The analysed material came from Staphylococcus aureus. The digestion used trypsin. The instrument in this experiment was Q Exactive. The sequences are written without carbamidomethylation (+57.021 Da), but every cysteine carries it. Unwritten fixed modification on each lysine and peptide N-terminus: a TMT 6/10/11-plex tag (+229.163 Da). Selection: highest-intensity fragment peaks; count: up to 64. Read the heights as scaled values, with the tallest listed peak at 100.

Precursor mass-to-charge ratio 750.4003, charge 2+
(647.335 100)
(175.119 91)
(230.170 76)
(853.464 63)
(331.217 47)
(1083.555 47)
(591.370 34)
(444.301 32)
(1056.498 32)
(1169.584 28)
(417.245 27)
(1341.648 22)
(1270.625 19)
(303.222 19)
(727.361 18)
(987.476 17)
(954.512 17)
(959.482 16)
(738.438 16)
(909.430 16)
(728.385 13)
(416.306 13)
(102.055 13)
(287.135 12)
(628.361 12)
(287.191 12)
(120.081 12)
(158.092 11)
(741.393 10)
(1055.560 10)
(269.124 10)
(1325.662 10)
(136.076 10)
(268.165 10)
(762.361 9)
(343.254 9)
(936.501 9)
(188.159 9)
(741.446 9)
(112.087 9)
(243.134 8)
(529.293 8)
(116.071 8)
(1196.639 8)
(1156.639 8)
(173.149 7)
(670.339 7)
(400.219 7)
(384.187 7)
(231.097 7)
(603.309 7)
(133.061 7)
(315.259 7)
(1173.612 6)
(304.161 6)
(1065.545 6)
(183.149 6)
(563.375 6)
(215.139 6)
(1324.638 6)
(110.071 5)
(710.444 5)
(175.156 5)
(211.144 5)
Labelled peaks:
y(1) 175.119
y(2) 304.161
y(3) 417.245
y(5) 647.335
y(6) 762.361
y(7) 909.430
y(8) 1056.498
y(9) 1169.584
b(1) 331.217
b(2) 444.301
b(3) 591.370
b(4) 738.438
b(5) 853.464
b(6) 954.512
b(7) 1083.555
b(8) 1196.639
y(1)-17 158.092
y(2)-17 287.135
y(3)-17 400.219
b(6)-18 936.501
b(7)-18 1065.545
a(1) 303.222
a(2) 416.306
a(3) 563.375
a(4) 710.444
a(7) 1055.560
precursor-18^2 741.393
internal EI-28 215.139
internal TE 231.097
internal EI 243.134
imm. E 102.055
imm. R-17 112.087
imm. F 120.081
tag ion 230.170
Match: TIFFDTEIER (secure, 99%)
Intensity explained: 73%
Bond coverage: 9 of 9
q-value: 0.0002